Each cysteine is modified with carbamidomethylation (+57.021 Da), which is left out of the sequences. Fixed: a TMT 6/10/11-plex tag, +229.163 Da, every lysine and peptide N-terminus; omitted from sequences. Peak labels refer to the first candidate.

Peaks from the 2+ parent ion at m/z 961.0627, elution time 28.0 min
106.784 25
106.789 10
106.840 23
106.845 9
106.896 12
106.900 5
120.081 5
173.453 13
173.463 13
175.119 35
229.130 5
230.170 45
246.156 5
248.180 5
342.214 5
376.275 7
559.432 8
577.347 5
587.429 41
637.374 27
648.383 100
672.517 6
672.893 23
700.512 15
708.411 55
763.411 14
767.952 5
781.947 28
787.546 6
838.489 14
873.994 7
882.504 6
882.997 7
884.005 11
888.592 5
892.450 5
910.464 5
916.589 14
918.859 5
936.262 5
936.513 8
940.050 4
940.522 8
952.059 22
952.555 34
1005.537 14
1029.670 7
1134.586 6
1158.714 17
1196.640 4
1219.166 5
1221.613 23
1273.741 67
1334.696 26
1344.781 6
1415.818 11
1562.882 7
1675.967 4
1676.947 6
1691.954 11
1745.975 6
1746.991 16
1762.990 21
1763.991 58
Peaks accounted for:
y1: 175.119
y2: 246.156
y5: 577.347
y6: 648.383
y7: 763.411
y8: 892.450
y9: 1005.537
y10: 1134.586
y11: 1221.613
y12: 1334.696
b1: 587.429
b2: 700.512
b3: 787.546
b4: 916.589
b5: 1029.670
b6: 1158.714
b7: 1273.741
b7++: 637.374
b8: 1344.781
b8++: 672.893
b9: 1415.818
b9++: 708.411
b10: 1562.882
b10++: 781.947
b11: 1675.967
b11++: 838.489
b12: 1746.991
y2-NH3: 229.130
y3-NH3: 342.214
a1: 559.432
a2: 672.517
a4: 888.592
prec-H2O++: 952.059
prec-NH3++: 952.555
immonium F: 120.081
intact tag: 230.170
Candidate: KISEIEDAAFLAR
Conf.: 0.99
Molecular formula: C81[13C]8H147N19[15N]2O25; Precursor error: +1.2 ppm; Matched intensity: 70%; Backbone bonds with an ion: 12 of 12; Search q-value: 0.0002; From protein: Erlin-2 (ERLIN2, O94905); Stretches of unproven order: none

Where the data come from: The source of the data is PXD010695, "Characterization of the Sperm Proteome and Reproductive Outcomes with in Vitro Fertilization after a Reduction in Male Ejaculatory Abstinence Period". Sample origin: Homo sapiens. Conditions of this sample: material: sperm from semen; clinical group: normal. Protease for the digest: trypsin. Measured on Orbitrap Fusion (HCD).